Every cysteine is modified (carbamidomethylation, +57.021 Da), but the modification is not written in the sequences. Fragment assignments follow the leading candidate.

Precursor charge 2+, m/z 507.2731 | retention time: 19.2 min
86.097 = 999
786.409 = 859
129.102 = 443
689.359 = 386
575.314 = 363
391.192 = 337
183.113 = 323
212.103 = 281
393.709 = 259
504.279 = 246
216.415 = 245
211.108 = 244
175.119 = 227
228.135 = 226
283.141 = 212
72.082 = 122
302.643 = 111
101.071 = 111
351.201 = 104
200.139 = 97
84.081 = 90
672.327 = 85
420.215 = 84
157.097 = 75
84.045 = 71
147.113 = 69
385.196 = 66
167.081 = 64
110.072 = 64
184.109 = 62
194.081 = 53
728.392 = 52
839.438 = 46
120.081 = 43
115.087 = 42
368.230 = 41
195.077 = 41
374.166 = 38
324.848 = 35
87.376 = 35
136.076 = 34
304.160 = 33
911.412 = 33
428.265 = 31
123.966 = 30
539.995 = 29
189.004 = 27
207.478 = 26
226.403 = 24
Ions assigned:
- y1 +R, 175.119
- y2 +E, 304.160
- y3 +S, 391.192
- y4 +I, 504.279
- y5 +A, 575.314
- y6 +N, 689.359
- y7 +P, 786.409
- y7++, 393.709
- b2 +LN, 228.135
- y3-NH3, 374.166
- y6-NH3, 672.327
- y7-NH3++, 385.196
- b2-NH3, 211.108
- a2, 200.139
- NP-CO internal, 184.109
- NP internal, 212.103
- PNA internal, 283.141
- immonium E-H2O, 84.045
- immonium L/I, 86.097
Candidate sequences:
- LNPNAISER, confident, 99%
Molecular formula: C42H72N14O15
Calculated monoisotopic mass: 1012.5302 Da
Bonds covered: 7 of 8
Source protein: Ribosomal protein l4 (EmuJ_000860300, A0A068YFM2)
Measured neutral mass: 1012.532 Da

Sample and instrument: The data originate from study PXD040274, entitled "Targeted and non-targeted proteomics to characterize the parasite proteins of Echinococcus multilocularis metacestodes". The sample originates from Echinococcus multilocularis. Recorded for this sample: material: metacestode vesicle tissue; method: nanoLC C18, Q Exactive, data-dependent label-free. Proteolysis was carried out with trypsin. Precursor fragmentation: HCD.